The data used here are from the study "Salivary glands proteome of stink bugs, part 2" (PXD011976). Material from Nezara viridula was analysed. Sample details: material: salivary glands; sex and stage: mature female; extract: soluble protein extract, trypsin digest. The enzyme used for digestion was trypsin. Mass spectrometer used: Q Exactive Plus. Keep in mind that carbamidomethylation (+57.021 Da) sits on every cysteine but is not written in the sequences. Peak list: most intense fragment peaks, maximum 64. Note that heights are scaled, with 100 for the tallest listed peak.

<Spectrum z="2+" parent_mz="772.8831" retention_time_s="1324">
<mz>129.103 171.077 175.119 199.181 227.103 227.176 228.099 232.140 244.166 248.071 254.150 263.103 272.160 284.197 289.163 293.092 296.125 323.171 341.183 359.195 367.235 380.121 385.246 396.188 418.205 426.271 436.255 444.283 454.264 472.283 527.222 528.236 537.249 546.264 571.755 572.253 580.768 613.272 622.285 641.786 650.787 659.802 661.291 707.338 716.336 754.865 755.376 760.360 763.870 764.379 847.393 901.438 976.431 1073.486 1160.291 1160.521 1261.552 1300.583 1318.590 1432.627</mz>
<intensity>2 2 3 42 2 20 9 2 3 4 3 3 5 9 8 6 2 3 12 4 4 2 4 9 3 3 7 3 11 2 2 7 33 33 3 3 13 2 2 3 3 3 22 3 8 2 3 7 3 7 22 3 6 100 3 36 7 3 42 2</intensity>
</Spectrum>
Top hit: ILGTSPESVDGAENR, 99%
Formula: C63H105N19O26 | Monoisotopic mass: 1543.7478 Da | Bond coverage: 13 of 14 | Protein's organism: Nezara viridula | Precursor neutral mass: 1543.752 Da
Peak labels: y1 (175.119), a2 (199.181), int. PE (227.103), b2 (227.176), int. LGT-H2O (254.150), int. LGT (272.160), b3 (284.197), y2 (289.163), int. LGTS (359.195), b4-H2O (367.235), b4 (385.246), y3 (418.205), a5 (444.283), b5-H2O (454.264), b5 (472.283), y10-H2O²⁺ (528.236), y10²⁺ (537.249), y5 (546.264), y11-H2O²⁺ (571.755), y11-NH3²⁺ (572.253), y11²⁺ (580.768), y12-H2O²⁺ (622.285), y13-H2O²⁺ (650.787), y13²⁺ (659.802), y6 (661.291), y14-H2O²⁺ (707.338), y14²⁺ (716.336), y7 (760.360), parent-H2O²⁺ (763.870), y8 (847.393), y9 (976.431), y10 (1073.486), y11 (1160.521), y13-H2O (1300.583), y13 (1318.590)